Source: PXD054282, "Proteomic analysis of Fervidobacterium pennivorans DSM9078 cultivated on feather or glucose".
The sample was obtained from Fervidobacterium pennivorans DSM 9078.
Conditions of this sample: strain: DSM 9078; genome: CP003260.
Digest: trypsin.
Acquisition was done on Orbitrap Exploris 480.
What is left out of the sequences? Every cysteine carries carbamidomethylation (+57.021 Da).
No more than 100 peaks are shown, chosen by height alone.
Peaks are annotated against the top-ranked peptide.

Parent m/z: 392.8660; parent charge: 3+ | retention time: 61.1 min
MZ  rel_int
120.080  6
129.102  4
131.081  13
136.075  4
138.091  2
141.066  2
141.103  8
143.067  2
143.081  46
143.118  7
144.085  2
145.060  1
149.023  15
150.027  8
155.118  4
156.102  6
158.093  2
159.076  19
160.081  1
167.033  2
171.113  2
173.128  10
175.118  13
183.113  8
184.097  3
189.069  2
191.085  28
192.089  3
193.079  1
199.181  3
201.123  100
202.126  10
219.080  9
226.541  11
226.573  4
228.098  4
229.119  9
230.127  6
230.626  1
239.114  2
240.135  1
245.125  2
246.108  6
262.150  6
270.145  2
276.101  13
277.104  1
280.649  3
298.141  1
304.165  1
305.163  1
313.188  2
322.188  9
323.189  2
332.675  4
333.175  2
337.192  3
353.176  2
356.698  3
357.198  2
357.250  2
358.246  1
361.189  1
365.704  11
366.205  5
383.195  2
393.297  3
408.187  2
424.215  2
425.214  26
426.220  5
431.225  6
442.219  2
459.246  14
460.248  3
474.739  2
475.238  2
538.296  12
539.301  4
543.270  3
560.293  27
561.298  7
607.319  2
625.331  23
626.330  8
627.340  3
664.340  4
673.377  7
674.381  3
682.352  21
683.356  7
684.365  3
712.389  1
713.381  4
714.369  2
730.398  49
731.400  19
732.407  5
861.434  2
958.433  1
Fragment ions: {"175.118": "y1 +R", "322.188": "y2 +F", "459.246": "y3 +H", "230.127": "y3++", "560.293": "y4 +T", "280.649": "y4++", "673.377": "y5 +L", "337.192": "y5++", "730.398": "y6 +G", "365.704": "y6++", "861.434": "y7 +M", "431.225": "y7++", "474.739": "y8++ +S", "229.119": "b2 +DL", "158.093": "y1-NH3", "305.163": "y2-NH3", "442.219": "y3-NH3", "543.270": "y4-NH3", "712.389": "y6-H2O", "356.698": "y6-H2O++", "298.141": "b3-H2O", "201.123": "a2", "143.118": "int GL-CO", "171.113": "int GL", "189.069": "int MG", "191.085": "int SM-CO", "219.080": "int SM", "239.114": "int TH", "276.101": "int SMG", "120.080": "immonium F", "192.089": "int SM-CO iso1", "202.126": "a2 iso1", "230.626": "y3++ iso1", "277.104": "int SMG iso1", "323.189": "y2 iso1", "357.198": "y6-H2O++ iso1", "366.205": "y6++ iso1", "460.248": "y3 iso1", "475.238": "y8++ iso1", "561.298": "y4 iso1", "674.381": "y5 iso1", "731.400": "y6 iso1", "732.407": "y6 iso2"}
Best candidate: DLSMGLTHFR - very high
Modifications: none; Calculated monoisotopic mass: 1175.5757 Da; Explained intensity: 54%; Bond coverage: 8 of 9; Source protein: L-lysine 2,3-aminomutase (Ferpe_0541, H9UAY6); Measured neutral mass: 1175.576 Da; Stretches of unproven order: D1-L2